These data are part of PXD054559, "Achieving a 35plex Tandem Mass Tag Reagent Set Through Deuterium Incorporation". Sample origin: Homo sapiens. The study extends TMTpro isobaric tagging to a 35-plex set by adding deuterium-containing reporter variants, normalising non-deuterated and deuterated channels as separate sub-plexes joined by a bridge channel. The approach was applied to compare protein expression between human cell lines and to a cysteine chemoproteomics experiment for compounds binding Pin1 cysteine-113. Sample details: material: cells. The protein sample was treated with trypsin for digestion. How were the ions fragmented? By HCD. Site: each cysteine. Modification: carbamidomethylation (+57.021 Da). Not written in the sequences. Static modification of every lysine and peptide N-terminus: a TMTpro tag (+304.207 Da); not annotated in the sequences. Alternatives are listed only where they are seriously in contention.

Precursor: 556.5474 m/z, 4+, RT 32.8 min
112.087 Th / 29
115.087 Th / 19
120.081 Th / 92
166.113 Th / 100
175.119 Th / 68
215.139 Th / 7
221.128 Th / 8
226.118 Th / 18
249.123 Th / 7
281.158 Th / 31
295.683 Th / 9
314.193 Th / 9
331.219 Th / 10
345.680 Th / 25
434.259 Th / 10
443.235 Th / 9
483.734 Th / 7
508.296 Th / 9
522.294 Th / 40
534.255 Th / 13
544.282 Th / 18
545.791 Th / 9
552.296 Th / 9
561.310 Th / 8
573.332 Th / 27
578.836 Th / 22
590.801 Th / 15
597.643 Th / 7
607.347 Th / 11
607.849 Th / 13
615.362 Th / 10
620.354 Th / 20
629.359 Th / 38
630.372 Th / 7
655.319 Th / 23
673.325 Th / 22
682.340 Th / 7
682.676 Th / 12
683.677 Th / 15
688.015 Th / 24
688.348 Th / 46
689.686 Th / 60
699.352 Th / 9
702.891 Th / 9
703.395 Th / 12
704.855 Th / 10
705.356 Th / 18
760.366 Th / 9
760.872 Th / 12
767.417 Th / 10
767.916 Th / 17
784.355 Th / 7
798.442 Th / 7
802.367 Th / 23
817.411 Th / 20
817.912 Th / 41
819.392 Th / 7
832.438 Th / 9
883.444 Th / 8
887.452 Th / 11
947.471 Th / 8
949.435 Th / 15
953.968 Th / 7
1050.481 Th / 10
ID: ERPQVELTFEETERR
Estimated probability: 0.99
Other possibilities: none
Chemical formula: C89[13C]7H156N26[15N]2O32; Precursor mass error: -0.5 ppm; Intensity explained: 69%; Bond coverage: 12 of 14; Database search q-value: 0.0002
Peak annotations: 112.087 (R-NH3 immonium), 120.081 (F immonium), 166.113 (y2 2+), 175.119 (y1), 215.139 (LT internal), 221.128 (TF-CO internal), 226.118 (PQ internal), 249.123 (TF internal), 281.158 (y4 2+), 295.683 (b2 2+), 314.193 (y2-NH3), 331.219 (y2), 345.680 (y5 2+), 434.259 (b1), 443.235 (y3-NH3), 483.734 (y7 2+), 522.294 (b6 2+), 534.255 (y8 2+), 544.282 (y4-NH3), 561.310 (y4), 573.332 (b2-NH3), 578.836 (b7 2+), 590.801 (y9 2+), 620.354 (b8-H2O 2+), 629.359 (b8 2+), 655.319 (y10 2+), 673.325 (y5-NH3), 702.891 (b9 2+), 703.395 (b9 2+ 13C), 704.855 (y11 2+), 760.366 (y12-NH3 2+), 760.872 (y12-NH3 2+ 13C), 767.417 (b10 2+), 767.916 (b10 2+ 13C), 798.442 (b4-NH3), 802.367 (y6-NH3), 817.411 (y13 2+), 819.392 (y6), 949.435 (y7-NH3), 1050.481 (y8-NH3)